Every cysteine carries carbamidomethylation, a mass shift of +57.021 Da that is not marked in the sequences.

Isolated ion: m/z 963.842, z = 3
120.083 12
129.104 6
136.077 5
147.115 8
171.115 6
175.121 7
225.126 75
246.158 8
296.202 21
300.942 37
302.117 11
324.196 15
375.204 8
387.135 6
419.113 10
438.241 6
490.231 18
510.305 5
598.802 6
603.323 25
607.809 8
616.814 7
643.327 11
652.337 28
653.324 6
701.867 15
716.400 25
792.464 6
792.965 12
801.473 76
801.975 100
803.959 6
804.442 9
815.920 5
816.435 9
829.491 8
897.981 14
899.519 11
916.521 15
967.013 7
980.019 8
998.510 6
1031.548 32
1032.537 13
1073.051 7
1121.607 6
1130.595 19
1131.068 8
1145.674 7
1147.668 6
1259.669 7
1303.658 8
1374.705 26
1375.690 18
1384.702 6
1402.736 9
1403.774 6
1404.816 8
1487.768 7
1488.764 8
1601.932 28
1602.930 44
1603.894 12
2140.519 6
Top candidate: EQM(+15.99)VQRPLSFAVIDEVDSILIDEAR, probability 0.99
Bond coverage: 15 of 24
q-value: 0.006
Protein match: Protein translocase subunit SecA (secA, A0A2X0R1Y7)
Observed mass: 2888.504 Da
Order not shown by the fragments: E1-L8, S9-F10, E15-V16
Peak labels:
imm F 120.08
y1 175.12
y2 246.16
y3 375.20
b3-18 387.14
y4 490.23
y5 603.32
b10-18^2 607.81
b10^2 616.81
b11-18^2 643.33
b11^2 652.34
b12^2 701.87
y6 716.40
b14^2 815.92
y7 829.49
y8 916.52
b8 998.51
y9 1031.55
y11 1259.67
b11 1303.66
y12 1374.71
b12-18 1384.70
b12 1402.74
y13 1487.77
y13 M+1 1488.76

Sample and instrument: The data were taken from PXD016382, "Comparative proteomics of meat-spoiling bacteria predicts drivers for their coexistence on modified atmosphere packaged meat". Recorded for this sample: material: bacterial cells; medium: meat simulation medium; time: exponential growth phase. Proteolysis: trypsin. Instrument: Q Exactive HF-X; fragmentation: HCD.